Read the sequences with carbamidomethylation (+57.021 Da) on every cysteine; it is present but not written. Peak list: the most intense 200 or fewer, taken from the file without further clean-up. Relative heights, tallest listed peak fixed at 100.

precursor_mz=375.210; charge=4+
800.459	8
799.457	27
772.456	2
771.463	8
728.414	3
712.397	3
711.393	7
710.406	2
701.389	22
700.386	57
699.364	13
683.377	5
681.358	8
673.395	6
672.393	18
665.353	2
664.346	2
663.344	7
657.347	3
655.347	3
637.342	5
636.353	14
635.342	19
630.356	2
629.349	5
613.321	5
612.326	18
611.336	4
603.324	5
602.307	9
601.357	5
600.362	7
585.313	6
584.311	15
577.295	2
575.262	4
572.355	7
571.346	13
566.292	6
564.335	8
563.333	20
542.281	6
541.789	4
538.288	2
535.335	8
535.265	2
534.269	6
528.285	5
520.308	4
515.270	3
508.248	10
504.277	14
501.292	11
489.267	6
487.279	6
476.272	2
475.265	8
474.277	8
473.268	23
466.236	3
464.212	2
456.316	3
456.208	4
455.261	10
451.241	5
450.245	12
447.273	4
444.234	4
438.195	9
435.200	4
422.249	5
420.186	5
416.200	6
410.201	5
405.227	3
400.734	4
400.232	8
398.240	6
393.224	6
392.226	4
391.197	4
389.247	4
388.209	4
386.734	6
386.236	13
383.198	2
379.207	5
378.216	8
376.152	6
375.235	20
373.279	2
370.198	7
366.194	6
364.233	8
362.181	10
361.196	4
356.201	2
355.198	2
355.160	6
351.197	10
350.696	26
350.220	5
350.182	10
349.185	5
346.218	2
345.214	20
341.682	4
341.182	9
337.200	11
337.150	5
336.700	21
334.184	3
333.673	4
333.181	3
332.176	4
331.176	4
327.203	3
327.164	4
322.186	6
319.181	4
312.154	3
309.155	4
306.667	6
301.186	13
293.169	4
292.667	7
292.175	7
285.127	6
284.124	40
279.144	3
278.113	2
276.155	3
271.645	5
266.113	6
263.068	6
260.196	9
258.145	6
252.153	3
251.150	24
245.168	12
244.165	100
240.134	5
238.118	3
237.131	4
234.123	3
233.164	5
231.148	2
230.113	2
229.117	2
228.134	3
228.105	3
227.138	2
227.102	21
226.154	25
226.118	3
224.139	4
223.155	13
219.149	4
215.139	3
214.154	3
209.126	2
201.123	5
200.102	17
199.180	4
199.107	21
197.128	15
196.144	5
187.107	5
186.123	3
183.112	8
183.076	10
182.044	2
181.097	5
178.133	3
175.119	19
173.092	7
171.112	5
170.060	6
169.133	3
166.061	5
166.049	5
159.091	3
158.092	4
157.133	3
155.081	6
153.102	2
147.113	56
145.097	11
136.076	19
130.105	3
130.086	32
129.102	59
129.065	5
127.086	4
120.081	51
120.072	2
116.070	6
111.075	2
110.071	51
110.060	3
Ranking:
1. AQLHLHVPEGATPK 0.99
PTMs: none
Formula: C67H108N20O19
Monoisotopic mass: 1496.8100 Da
Intensity explained: 59%
Backbone bonds with an ion: 11 of 13
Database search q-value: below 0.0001
Neutral mass: 1496.811 Da
Residues whose order the peaks leave open: A1-Q2, L3-H4
Ion assignments:
244.165,y2
129.102,y1-H2O
700.386,b6
147.113,y1
110.071,imm(H)
284.124,int. PEG
130.086,y1-NH3
799.457,b7
350.696,b6(2+)
226.154,y2-H2O
251.150,int. LH
473.268,y5
701.389,b6 iso1
227.102,int. PE
199.107,int. TP
563.333,b5
345.214,y3
672.393,a6
200.102,b2
584.311,y6-H2O
197.128,int. VP
504.277,b9-H2O(2+)
223.155,int. LH-CO
699.364,y7
245.168,y2 iso1
450.245,b4
501.292,int. LHLH
145.097,int. AT-CO
351.197,b6(2+) iso1
183.076,b2-NH3
455.261,y5-H2O
350.182,y7(2+)
341.182,y7-H2O(2+)
602.307,y6
681.358,y7-H2O
800.459,b7 iso1
564.335,b5 iso1
771.463,a7
364.233,int. LHL
400.232,b7(2+)
535.335,a5
173.092,int. AT
355.160,int. PEGA
266.113,int. PEG-H2O
398.240,y4-H2O
285.127,int. PEG iso1
673.395,a6 iso1
487.279,int. HLHV
585.313,y6-H2O iso1
155.081,int. AT-H2O
379.207,int. QLH
171.112,int. TP-CO
129.065,int. GA
350.220,int. LHV
181.097,int. TP-H2O
422.249,a4
451.241,b13(3+)
388.209,int. HLH
327.164,int. GATP
541.789,b10(2+)
341.682,y7-H2O(2+) iso1
400.734,b7(2+) iso1
456.208,int. PEGAT
447.273,int. LHVP
228.134,y5-H2O(2+)
334.184,int. HVP
130.105,y1-H2O iso1
169.133,int. VP-CO
327.203,y3-H2O
228.105,int. PE iso1
252.153,int. LH iso1
230.113,int. GAT
111.075,imm(H) iso1
227.138,y2-NH3
346.218,y3 iso1

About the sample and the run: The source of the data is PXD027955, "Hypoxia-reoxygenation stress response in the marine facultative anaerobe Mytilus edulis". Sample origin: Mytilus edulis. The sample: material: digestive gland mitochondria; extract: phosphoprotein enrichment; treatment: hypoxia-reoxygenation (10 min anoxia, 15 min reoxygenation). Protease used: trypsin. Instrument = Q Exactive.